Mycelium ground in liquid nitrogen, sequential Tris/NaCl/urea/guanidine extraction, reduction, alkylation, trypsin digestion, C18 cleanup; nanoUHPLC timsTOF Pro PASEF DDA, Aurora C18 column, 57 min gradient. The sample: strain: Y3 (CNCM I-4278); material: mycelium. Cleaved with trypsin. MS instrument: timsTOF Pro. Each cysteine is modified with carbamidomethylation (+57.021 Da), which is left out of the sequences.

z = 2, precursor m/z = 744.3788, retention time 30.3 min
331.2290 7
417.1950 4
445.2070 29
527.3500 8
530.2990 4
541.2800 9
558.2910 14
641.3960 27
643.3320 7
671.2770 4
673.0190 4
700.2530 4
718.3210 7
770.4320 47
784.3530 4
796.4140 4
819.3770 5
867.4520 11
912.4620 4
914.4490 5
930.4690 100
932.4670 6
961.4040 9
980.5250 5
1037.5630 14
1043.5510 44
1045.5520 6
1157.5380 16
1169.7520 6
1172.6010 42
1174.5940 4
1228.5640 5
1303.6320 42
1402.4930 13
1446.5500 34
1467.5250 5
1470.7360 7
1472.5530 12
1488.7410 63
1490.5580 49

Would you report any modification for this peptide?
No modification to report.

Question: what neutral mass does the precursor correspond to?
1486.743 Da, which is the difference m/z − 1.00728 multiplied by 2.

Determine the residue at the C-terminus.
Lysine, K.

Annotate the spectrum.
y3 331.23
b4 445.21
y5 527.35
a5 530.30
b5 558.29
y7 641.40
b6 718.32
y8 770.43
y9-H2O 912.46
y9 930.47
b9 961.40
y10 1043.55
b11 1157.54
y11 1172.60
b12 1228.56
y12 1303.63

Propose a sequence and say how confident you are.
LAMEICEGGPVAIK
Probability: 0.99

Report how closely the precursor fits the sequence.
Theoretical m/z 744.3835; mass error -6.3 ppm.

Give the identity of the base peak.
For m/z 930.4690, the assignment is y9: the last 9 residues (CEGGPVAIK), charge 1+.

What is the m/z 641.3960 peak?
m/z 641.3960 represents y7, namely the last 7 residues (GGPVAIK), charge 1+.

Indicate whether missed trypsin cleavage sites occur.
None were missed.